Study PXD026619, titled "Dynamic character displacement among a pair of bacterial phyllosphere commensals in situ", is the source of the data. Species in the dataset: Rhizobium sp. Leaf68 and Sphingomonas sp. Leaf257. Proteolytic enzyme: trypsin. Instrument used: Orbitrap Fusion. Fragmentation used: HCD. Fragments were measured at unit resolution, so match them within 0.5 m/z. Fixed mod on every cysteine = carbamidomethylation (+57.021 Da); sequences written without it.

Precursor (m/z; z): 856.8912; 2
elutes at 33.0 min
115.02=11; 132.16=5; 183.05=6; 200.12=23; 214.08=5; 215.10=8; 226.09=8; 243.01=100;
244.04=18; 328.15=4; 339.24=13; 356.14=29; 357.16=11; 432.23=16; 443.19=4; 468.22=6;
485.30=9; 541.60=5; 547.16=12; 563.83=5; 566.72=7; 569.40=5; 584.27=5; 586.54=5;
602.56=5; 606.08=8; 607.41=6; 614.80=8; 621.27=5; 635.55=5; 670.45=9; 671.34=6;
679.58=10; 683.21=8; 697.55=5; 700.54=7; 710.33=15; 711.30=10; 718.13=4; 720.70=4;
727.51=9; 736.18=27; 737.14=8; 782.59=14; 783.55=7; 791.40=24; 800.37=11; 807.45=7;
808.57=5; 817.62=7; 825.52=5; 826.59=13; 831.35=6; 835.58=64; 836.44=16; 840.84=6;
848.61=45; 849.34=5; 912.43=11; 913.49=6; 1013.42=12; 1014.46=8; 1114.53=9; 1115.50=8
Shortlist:
1. [Carbamyl]-AQIENTTSDYDREK, 75%
Fragment assignments: b1 (115.02), a2 (215.10), b2-NH3 (226.09), b2 (243.01), a3 (328.15), b3-NH3 (339.24), b3 (356.14), y3 (432.23), b4-NH3 (468.22), b4 (485.30), y4 (547.16), y10++ (614.80), y11-H2O++ (670.45), y11++ (679.58), b6-NH3 (683.21), y5 (710.33), y7 (912.43), y7 isotope (913.49), y8 (1013.42), y8 isotope (1014.46), y9 (1114.53)